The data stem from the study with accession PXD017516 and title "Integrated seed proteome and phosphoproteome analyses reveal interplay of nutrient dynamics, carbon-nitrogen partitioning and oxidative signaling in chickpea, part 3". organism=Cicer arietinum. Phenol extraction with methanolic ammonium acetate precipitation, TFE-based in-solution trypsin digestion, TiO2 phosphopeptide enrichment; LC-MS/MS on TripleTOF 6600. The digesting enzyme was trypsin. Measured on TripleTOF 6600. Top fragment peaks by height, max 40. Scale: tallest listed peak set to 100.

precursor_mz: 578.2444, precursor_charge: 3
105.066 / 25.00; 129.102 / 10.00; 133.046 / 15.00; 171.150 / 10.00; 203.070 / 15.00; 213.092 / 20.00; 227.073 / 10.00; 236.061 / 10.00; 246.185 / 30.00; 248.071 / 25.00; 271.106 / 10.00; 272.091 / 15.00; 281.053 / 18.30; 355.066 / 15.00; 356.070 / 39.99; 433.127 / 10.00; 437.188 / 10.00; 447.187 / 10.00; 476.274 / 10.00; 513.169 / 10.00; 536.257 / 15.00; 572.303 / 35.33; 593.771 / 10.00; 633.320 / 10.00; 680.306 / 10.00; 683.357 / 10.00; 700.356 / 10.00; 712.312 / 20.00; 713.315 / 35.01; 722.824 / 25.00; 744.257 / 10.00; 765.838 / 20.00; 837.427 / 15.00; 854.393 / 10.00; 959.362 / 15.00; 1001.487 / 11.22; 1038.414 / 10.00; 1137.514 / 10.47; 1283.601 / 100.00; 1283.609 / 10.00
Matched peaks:
246.185 → y2 +VK
572.303 → y5 +PND
700.356 → y6 +Q
837.427 → y7 +H
536.257 → y9++ +AY
593.771 → y10++ +D
1283.601 → y11 +P
765.838 → y13++ +SC(+57.02)
203.070 → b2 +DS
129.102 → y1-H2O
713.315 → y12-H2O++
272.091 → b3-H2O
248.071 → internal SC(+57.02)
447.187 → internal PDAY
Peptide candidates:
1. DSSC(+57.02)PDAYHQPNDVK, probability 99%
Matched intensity: 49%
Bond coverage: 8 of 14
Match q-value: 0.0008
Protein match: Thaumatin-like pathogenesis-related protein 4-like precursor (LOC101511048, O81927)
Residues: 145-159
Taxon: Cicer arietinum
Precursor neutral mass: 1731.711 Da